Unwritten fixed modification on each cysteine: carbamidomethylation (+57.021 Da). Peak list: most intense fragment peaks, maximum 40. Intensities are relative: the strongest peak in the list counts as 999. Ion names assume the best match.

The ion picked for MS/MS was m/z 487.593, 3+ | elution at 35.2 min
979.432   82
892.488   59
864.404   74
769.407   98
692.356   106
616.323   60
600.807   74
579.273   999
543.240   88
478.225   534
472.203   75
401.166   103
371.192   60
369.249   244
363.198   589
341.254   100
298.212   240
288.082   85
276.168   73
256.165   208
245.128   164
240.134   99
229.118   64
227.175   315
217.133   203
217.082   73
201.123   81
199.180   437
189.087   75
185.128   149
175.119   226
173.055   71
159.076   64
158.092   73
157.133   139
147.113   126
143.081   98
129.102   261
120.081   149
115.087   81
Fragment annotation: 175.12 is y(1) +R; 276.17 is y(2) +T; 363.20 is y(3) +S; 478.23 is y(4) +D; 579.27 is y(5) +T; 692.36 is y(6) +I; 864.40 is y(8) +GD; 979.43 is y(9) +D; 227.18 is b(2) +IL; 298.21 is b(3) +A; 369.25 is b(4) +A; 769.41 is b(8); 158.09 is y(1)-NH3; 199.18 is a(2); 341.25 is a(4); 115.09 is internal AA-CO; 143.08 is internal AA; 157.13 is internal LA-CO; 173.06 is internal DG; 185.13 is internal LA; 189.09 is internal ST; 201.12 is internal LD-CO; 217.08 is internal TD; 229.12 is internal LD; 256.17 is internal LAA; 288.08 is internal DGD; 371.19 is internal AALD; 401.17 is internal LDGD
First choice: ILAALDGDITDSTR
Probability: 99%
Alternatives: -
Theoretical neutral mass: 1459.7518 Da | Cleavages seen: 11 of 13 | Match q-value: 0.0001 | Species: Roseburia intestinalis | Residues the ladder does not order: G7-D8

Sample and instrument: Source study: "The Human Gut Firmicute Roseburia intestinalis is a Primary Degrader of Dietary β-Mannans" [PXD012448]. This one is from Roseburia intestinalis L1-82. Recorded for this sample: strain: L1-82; genome: PRJNA30005; medium: YCFA with 0.5% glucose; time: mid-exponential phase. Digest: trypsin. Fragment spectra were generated by HCD and measured on Q Exactive.